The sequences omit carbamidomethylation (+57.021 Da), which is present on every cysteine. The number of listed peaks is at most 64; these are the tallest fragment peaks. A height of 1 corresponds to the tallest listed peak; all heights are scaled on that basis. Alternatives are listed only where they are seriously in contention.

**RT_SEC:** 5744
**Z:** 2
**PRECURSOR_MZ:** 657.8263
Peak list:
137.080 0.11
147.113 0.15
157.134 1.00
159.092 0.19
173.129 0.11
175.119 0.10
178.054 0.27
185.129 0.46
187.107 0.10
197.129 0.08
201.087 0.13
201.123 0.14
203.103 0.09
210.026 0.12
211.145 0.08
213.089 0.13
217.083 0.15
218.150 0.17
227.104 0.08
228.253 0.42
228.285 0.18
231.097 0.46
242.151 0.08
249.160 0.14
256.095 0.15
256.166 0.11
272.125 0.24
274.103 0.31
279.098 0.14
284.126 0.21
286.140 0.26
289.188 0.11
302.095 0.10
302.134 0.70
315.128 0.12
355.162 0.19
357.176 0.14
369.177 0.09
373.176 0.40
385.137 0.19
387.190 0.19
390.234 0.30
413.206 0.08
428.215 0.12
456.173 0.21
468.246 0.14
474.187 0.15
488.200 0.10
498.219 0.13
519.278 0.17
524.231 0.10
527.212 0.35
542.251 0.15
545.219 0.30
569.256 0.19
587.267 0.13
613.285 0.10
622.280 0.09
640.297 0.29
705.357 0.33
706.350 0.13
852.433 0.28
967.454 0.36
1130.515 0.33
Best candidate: ALYDFWETAAK, probability 99%
Molecular formula: C63H87N13O18
Explained intensity: 37%
Bond coverage: 9 of 10
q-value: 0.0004
Order not fixed by the main ion series: A1-L2
Fragment assignments:
ion	m/z
y1	147.11
y2	218.15
y3	289.19
y4	390.23
y5	519.28
y6	705.36
y7	852.43
y8	967.45
y9	1130.52
b2	185.13
y2-NH3	201.12
a2	157.13
internal-ETA-H2O	284.13
internal-ETA	302.13
Imm-W	159.09

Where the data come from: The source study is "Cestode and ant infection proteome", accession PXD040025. The origin of the sample is Temnothorax nylanderi. The study asks how the cestode Anomotaenia brevis changes its ant intermediate host Temnothorax nylanderi, which lives longer and changes behaviour and colour when infected. Haemolymph proteomes of infected ants and uninfected ants were compared to find parasite-secreted proteins and shifts in host proteins. Protease used: trypsin. Acquisition details: instrument Q Exactive HF, fragmentation HCD.